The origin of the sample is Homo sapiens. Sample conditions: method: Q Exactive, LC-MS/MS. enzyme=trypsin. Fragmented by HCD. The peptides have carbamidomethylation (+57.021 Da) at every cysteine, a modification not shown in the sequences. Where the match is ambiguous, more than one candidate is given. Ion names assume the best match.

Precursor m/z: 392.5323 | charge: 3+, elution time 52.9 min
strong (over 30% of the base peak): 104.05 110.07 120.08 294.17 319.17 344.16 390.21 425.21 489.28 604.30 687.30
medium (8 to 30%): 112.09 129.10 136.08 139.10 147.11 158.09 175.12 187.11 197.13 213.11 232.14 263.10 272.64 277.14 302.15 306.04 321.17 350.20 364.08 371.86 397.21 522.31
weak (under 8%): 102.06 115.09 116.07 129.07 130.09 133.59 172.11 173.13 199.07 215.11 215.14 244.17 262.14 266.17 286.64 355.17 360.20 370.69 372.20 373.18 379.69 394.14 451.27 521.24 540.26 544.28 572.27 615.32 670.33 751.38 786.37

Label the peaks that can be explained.
175.12: y(1)
232.14: y(2)
319.17: y(3)
390.21: y(4)
489.28: y(5)
604.30: y(6)
751.38: y(7)
294.17: b(2)
425.21: b(3)
213.11: b(3) 2+
572.27: b(4)
286.64: b(4) 2+
687.30: b(5)
344.16: b(5) 2+
786.37: b(6)
158.09: y(1)-NH3
215.11: y(2)-NH3
302.15: y(3)-NH3
372.20: y(4)-H2O
373.18: y(4)-NH3
277.14: b(2)-NH3
266.17: a(2)
397.21: a(3)
544.28: a(4)
263.10: internal FD
394.14: internal MFD
104.05: Imm-M
110.07: Imm-H
112.09: Imm-R-NH3
120.08: Imm-F

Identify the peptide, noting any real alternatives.
RHMFDVASGR (very high)

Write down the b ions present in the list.
b2, b3, b4, b5 and b6.

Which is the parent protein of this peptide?
Spermatogenesis-associated protein 20 (SPATA20, Q8TB22), residues 541 to 550.